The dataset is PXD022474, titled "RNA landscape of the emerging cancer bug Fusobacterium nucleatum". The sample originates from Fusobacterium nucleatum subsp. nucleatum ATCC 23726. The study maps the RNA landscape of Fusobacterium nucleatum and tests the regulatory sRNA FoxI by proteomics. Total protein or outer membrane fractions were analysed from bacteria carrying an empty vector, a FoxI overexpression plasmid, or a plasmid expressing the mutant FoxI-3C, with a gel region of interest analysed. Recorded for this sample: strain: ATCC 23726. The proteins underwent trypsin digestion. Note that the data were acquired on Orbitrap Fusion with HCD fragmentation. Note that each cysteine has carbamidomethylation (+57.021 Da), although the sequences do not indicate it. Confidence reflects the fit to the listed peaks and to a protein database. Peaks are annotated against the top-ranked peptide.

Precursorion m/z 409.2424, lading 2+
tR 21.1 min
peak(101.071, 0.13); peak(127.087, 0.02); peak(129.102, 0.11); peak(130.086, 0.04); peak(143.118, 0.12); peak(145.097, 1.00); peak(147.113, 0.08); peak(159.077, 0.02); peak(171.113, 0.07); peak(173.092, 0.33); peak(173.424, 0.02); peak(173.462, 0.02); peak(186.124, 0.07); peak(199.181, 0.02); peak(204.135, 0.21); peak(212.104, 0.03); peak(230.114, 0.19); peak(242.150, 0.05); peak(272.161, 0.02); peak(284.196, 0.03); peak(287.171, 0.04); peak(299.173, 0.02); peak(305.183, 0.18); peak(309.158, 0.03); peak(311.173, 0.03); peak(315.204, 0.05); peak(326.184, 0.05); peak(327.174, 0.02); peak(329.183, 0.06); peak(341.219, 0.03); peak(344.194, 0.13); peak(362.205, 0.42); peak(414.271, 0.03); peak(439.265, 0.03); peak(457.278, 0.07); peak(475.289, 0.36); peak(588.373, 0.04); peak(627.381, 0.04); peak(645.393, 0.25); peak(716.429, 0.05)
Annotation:
129.102  y1-H2O
130.086  y1-NH3
143.118  int(GI-CO)
145.097  a2
147.113  y1
159.077  int(GT)
171.113  int(GI)
173.092  b2
186.124  y2-H2O
204.135  y2
212.104  b3-H2O
230.114  b3
242.150  int(AGI)
272.161  int(IGT)
284.196  int(GII)
287.171  y3-H2O
305.183  y3
329.183  int(IGTG)
341.219  int(GIIG)
344.194  y4-H2O
362.205  y4
457.278  y5-H2O
475.289  y5
588.373  y6
627.381  y7-H2O
645.393  y7
716.429  y8
Proposed peptide: TAGIIGTGK [very high]
PTMs: none
Formula: C35H64N10O12
Share of listed intensity explained: 90%
Bonds covered: 8 of 8
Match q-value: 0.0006
Precursor neutral mass: 816.470 Da
Residues whose order the peaks leave open: none